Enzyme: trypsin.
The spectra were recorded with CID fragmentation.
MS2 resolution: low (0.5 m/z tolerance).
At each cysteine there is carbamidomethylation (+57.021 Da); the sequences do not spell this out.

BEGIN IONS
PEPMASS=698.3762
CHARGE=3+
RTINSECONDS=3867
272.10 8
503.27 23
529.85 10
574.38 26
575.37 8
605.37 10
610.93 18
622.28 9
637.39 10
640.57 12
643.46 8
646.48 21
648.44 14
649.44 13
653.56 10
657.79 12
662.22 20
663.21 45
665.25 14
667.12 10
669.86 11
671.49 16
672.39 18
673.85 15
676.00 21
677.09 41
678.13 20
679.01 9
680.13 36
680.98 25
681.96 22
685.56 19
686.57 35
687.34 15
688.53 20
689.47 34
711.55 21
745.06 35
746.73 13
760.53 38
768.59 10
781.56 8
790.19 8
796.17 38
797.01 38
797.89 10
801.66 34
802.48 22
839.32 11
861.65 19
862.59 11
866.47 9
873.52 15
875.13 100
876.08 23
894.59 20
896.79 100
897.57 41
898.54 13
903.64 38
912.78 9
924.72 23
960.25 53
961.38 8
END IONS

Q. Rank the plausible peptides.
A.
#1 SSAVFLPHGPGAVADIASQIR (confident, 99%)

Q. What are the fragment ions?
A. 503.27 is y4, 574.38 is y5, 575.37 is y5 isotope, 605.37 is b6, 646.48 is b14++, 745.06 is y15++, 760.53 is b16++, 796.17 is b17++, 801.66 is y16++, 839.32 is b8 or b18++, 873.52 is y8, 875.13 is y17++, 903.64 is b19++, 924.72 is y18++, 960.25 is y19++ or b20++